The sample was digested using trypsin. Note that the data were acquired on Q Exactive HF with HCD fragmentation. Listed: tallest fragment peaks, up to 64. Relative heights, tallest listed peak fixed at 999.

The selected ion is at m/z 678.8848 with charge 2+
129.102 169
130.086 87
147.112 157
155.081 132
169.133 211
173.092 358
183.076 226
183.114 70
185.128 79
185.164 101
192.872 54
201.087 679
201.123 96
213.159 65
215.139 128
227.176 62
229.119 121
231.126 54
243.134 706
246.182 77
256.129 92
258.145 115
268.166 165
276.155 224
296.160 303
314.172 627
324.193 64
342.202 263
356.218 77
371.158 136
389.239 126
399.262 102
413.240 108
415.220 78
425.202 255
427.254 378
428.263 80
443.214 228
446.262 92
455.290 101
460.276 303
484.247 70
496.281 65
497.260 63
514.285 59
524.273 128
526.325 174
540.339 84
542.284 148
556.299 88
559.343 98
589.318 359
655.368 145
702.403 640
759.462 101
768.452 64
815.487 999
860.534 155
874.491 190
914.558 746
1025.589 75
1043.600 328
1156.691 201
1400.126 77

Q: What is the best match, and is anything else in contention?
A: EALEVIIEAIEK
P(correct): 0.99

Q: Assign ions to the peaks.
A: {"y1-H2O": 129.102, "y1-NH3": 130.086, "y1": 147.112, "a2": 173.092, "b2-H2O": 183.076, "internal AL": 185.128, "internal VI-CO": 185.164, "b2": 201.087, "internal EV-CO": 201.123, "internal VI": 213.159, "internal LE-CO": 215.139, "internal II": 227.176, "internal EV": 229.119, "internal LE": 243.134, "y2-H2O": 258.145, "y2": 276.155, "b3-H2O": 296.160, "b3": 314.172, "internal LEV-H2O": 324.193, "internal LEV": 342.202, "internal IIE": 356.218, "y3": 389.239, "internal ALEV": 413.240, "a4": 415.220, "b4-H2O": 425.202, "internal IIEA": 427.254, "b4": 443.214, "internal LEVI": 455.290, "y4": 460.276, "a5": 514.285, "b5-H2O": 524.273, "b5": 542.284, "y5": 589.318, "b6": 655.368, "y6": 702.403, "b7": 768.452, "y7": 815.487, "y8": 914.558, "y9-H2O": 1025.589, "y9": 1043.600, "y10": 1156.691}

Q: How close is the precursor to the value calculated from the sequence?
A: Calculation gives m/z 678.8847, hence an error of +0.2 ppm.

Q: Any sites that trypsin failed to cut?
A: None present.

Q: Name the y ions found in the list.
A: y1, y2, y3, y4, y5, y6, y7, y8, y9 and y10.